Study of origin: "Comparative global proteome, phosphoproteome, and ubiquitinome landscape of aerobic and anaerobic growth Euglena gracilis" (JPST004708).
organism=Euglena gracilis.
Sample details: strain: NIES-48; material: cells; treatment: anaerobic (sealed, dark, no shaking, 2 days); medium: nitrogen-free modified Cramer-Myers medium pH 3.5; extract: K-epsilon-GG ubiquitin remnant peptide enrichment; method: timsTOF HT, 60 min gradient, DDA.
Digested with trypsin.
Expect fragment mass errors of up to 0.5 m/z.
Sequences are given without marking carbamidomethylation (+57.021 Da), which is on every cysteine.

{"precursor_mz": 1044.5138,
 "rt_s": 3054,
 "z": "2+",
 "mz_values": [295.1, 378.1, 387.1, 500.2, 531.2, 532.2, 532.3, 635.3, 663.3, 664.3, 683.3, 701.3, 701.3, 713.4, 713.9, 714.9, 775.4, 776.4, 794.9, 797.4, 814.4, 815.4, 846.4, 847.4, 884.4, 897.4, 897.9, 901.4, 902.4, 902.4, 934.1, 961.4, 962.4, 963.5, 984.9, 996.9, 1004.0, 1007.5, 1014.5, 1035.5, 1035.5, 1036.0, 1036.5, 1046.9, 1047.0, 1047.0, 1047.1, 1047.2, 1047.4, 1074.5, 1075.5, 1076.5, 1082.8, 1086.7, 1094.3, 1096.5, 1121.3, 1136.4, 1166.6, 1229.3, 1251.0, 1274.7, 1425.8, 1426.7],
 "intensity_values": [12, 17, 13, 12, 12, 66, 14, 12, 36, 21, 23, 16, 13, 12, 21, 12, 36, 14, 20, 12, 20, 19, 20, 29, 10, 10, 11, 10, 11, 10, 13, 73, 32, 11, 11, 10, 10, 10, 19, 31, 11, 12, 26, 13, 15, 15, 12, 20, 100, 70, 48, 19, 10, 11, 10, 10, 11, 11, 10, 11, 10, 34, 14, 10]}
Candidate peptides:
* FFTASM[Oxidation]LSIIDAGDSDIIR (0.99)
Modified residues: oxidation on M6; Elemental formula: C92H146N22O31S; Calculated monoisotopic mass: 2087.0245 Da; Precursor error: -5.5 ppm; Explained intensity: 38%; Cleavages seen: 8 of 18; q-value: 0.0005; Order taken from the database: T3-M6, G13-R19
Interpreted peaks:
y9	961.4
y10	1074.5
y10+i	1075.5
y7	775.4
y12	1274.7
y9+i	962.4
parent-H2O^2	1035.5
b6-H2O	683.3
y8	846.4
b7	814.4
b9	1014.5
b3-H2O	378.1
b6	701.3
y7+i	776.4
b2	295.1
b8	901.4
y17^2	897.4